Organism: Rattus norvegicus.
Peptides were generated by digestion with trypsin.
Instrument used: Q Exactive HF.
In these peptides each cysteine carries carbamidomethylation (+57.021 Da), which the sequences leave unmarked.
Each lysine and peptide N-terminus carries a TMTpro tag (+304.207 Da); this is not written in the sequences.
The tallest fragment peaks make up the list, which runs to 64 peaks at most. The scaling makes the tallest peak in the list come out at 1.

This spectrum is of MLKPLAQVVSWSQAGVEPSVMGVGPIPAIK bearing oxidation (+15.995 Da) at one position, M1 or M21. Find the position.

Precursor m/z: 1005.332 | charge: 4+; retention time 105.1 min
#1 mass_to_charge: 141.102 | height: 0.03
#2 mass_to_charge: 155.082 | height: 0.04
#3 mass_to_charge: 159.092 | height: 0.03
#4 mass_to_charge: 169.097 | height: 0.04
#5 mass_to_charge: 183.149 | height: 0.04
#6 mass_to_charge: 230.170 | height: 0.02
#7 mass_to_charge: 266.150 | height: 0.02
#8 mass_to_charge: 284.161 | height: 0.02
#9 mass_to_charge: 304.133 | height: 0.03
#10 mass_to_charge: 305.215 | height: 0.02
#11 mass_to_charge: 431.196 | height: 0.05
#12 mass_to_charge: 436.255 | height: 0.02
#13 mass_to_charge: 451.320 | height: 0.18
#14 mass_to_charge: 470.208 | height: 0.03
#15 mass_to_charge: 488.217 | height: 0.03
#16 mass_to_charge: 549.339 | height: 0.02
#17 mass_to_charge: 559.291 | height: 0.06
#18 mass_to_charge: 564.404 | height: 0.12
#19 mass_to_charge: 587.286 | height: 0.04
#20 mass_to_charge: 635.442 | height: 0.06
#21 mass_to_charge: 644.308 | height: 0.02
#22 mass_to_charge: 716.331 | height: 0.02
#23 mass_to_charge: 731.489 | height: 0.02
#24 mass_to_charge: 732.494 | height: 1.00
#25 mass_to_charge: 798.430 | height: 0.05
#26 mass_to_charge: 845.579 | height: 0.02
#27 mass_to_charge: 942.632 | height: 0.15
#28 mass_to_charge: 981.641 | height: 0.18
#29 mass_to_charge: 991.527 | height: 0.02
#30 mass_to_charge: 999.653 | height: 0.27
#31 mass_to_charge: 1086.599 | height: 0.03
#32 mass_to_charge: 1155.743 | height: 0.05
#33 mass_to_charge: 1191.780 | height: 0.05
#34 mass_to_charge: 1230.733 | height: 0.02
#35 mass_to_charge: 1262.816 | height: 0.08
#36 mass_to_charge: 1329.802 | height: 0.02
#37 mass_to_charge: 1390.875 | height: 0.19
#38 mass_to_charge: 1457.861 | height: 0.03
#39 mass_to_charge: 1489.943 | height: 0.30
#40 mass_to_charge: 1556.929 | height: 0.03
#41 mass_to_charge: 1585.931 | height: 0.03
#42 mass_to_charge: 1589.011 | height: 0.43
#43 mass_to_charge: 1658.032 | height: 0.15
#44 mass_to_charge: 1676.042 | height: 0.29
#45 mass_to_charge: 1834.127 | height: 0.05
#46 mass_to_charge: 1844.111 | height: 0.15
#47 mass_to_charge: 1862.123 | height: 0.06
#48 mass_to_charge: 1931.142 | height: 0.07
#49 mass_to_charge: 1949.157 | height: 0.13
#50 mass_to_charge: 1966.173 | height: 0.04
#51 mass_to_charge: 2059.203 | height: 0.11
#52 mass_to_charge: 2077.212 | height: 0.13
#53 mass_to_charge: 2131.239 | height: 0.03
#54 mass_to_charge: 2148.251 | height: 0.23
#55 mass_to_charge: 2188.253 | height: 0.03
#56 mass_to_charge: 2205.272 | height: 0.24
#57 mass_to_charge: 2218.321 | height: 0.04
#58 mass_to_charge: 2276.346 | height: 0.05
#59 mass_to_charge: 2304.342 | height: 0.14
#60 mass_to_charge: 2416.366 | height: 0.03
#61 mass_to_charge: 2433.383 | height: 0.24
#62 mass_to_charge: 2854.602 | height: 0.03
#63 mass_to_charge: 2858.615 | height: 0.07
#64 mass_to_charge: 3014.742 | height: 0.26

M21, not M1, is consistent with b8 at 1489.943, b9 at 1589.011 and b10 at 1676.042. The location is M21: MLKPLAQVVSWSQAGVEPSVM[+15.9949]GVGPIPAIK.

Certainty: 99%
Interpreted peaks:
  732.49 y4
  1589.01 b9
  1489.94 b8
  1676.04 b10
  999.65 y7
  2205.27 b15
  2433.38 b17
  2148.25 b14
  1390.88 b7
  451.32 y1
  981.64 b3
  1844.11 b11-H2O
  1658.03 b10-H2O
  942.63 y6
  2304.34 b16
  1949.16 b12
  2077.21 b13
  564.40 y2
  2059.20 b13-H2O
  1262.82 b6
  1931.14 b12-H2O
  1862.12 b11
  635.44 y3
  1191.78 b5
  1834.13 a11
  2276.35 a16
  1155.74 y9
  431.20 int(PSVM[+15.9949])
  587.29 int(PSVM[+15.9949]GV)
  169.10 int(PA)
  155.08 int(GP)
  2416.37 b17-NH3
  304.13 int(VM[+15.9949]G)
  2131.24 b14-NH3
  1585.93 y13
  2188.25 b15-NH3
  159.09 W immonium
  488.22 int(PSVM[+15.9949]G)
  141.10 int(PA-CO)
  549.34 b2
  436.26 b1
  305.22 cleaved tag
  266.15 int(PSV-H2O)
  845.58 y5
  284.16 int(PSV)